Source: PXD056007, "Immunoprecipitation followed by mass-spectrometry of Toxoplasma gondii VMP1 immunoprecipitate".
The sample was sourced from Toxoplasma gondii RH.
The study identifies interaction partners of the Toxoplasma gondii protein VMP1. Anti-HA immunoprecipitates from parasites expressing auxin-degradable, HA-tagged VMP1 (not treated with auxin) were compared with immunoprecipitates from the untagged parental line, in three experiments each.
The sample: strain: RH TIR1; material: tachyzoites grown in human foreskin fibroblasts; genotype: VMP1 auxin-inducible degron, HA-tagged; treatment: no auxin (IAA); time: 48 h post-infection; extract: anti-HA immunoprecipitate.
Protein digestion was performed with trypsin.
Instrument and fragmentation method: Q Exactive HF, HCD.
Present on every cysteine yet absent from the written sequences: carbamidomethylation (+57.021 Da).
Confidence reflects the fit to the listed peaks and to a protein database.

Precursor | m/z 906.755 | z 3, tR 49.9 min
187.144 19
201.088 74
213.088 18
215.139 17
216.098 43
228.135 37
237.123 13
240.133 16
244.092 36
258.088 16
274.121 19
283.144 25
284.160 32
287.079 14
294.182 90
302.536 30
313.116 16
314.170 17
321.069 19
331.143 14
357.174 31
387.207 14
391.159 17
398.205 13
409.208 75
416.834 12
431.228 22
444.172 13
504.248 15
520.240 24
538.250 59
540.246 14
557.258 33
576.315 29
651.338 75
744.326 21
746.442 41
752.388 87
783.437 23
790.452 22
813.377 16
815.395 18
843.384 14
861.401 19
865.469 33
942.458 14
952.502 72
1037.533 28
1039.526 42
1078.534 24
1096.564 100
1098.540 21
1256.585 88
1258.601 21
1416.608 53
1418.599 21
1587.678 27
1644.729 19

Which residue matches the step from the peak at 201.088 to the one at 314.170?
Difference 113.082, in line with leucine or isoleucine (L/I) (residue mass 113.084).

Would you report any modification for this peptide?
No modifications to list.

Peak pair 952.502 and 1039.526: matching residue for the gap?
The separation is 87.024, consistent with serine (S) at residue mass 87.032.

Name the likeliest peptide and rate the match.
AELNEFGVNTGGLCCGSSLTLEDFK - firm

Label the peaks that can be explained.
187.144: int(LT-28), 201.088: b2, 215.139: int(LT), 216.098: int(NT), 228.135: int(LN), 244.092: int(NE), 274.121: int(LC), 294.182: y2, 314.170: b3, 321.069: int(CC), 331.143: int(GLC), 391.159: int(NEF), 409.208: y3, 504.248: int(LNEF), 520.240: y4-18, 538.250: y4, 557.258: b5, 651.338: y5, 744.326: b7-17, 752.388: y6, 813.377: y15-18(2+), 843.384: b8-17, 865.469: y7, 952.502: y8, 1039.526: y9, 1078.534: y10-18, 1096.564: y10, 1256.585: y11, 1416.608: y12